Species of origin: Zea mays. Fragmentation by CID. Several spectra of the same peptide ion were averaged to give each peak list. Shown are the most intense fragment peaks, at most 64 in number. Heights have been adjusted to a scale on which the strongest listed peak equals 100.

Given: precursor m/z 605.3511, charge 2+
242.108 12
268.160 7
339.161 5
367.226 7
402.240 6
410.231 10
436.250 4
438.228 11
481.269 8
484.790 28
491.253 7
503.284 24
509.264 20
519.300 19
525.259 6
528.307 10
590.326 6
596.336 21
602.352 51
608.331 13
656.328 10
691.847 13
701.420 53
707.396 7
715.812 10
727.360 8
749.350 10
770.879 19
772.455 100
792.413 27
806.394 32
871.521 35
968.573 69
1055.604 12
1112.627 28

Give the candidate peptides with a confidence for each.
{"PGSPVAVVTINR": "99%"}

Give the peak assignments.
m/z 242.108: b3
m/z 268.160: int PVA
m/z 339.161: b4
m/z 367.226: int PVAV
m/z 402.240: y3
m/z 410.231: a5
m/z 438.228: b5
m/z 481.269: a6
m/z 484.790: y9++
m/z 491.253: b6-H2O
m/z 503.284: y4
m/z 509.264: b6
m/z 519.300: y10-H2O++
m/z 528.307: y10++
m/z 590.326: b7-H2O
m/z 596.336: p-H2O++
m/z 602.352: y5
m/z 608.331: b7
m/z 701.420: y6
m/z 707.396: b8
m/z 772.455: y7
m/z 871.521: y8
m/z 968.573: y9
m/z 1055.604: y10
m/z 1112.627: y11